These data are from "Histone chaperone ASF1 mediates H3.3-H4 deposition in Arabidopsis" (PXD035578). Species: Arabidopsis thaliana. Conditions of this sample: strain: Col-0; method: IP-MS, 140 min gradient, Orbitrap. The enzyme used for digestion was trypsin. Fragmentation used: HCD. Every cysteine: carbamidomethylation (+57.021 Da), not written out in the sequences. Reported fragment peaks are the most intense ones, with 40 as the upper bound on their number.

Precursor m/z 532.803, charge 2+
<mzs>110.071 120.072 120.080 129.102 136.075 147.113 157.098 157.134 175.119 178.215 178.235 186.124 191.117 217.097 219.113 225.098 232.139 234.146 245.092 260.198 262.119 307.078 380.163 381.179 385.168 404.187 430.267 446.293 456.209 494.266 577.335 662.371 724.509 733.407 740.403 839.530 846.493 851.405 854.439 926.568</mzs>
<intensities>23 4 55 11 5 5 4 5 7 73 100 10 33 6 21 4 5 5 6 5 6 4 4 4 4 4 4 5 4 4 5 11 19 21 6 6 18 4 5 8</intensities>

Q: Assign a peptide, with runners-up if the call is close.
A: AFLASESVIK (confident, 99%)

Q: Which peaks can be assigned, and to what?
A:
immonium F: 120.08
a2: 191.12
b2: 219.11
y7: 733.41
y8: 846.49
y6: 662.37
y1-H2O: 129.10
y1: 147.11
y2: 260.20
y4: 446.29

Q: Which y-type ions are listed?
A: y1, y2, y4, y6, y7 and y8.

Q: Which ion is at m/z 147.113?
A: The ion y1 accounts for m/z 147.113: the last residue (K), charge 1+.

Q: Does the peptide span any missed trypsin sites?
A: It has none.

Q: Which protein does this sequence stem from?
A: Large ribosomal subunit protein uL1z (RPL10AA, Q8VZB9), residues 108 to 117; it is shared, with other genes numbering 2.